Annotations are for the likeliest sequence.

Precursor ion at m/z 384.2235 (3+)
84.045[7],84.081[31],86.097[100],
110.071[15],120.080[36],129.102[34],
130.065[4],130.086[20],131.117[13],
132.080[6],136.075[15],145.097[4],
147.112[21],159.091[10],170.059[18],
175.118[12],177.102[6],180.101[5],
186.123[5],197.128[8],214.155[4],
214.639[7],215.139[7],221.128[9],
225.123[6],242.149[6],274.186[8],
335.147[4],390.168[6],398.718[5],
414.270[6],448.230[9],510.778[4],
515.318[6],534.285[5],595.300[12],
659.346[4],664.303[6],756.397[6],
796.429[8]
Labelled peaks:
mz,ion
147.11,y1 +K
414.27,y4 +GPI
515.32,y5 +T
796.43,y8 +GSH
398.72,y8^2
242.15,b2 +LQ
129.10,y1-H2O
130.09,y1-NH3
510.78,y10-NH3^2
225.12,b2-NH3
214.16,a2
84.05,immonium Q-NH3
84.08,immonium K-NH3
86.10,immonium L/I
110.07,immonium H
Peptide call: LQIGSHTGPIK
Posterior probability: 0.99
PTMs: none
Calculated mass: 1149.6506 Da
Explained intensity: 55%
Cleavages seen: 5 of 10
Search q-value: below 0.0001
Species: Mytilus edulis
Stretches of unproven order: L1-Q2, G4-H6, G8-I10

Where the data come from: Sample source (organism): Mytilus edulis. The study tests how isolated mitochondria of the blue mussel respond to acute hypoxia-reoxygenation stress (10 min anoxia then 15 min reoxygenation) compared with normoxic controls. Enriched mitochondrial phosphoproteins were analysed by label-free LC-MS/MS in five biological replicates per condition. Sample details: material: digestive gland mitochondria; extract: phosphoprotein enrichment; treatment: normoxic control. Proteins were proteolysed with trypsin. Instrument: Q Exactive.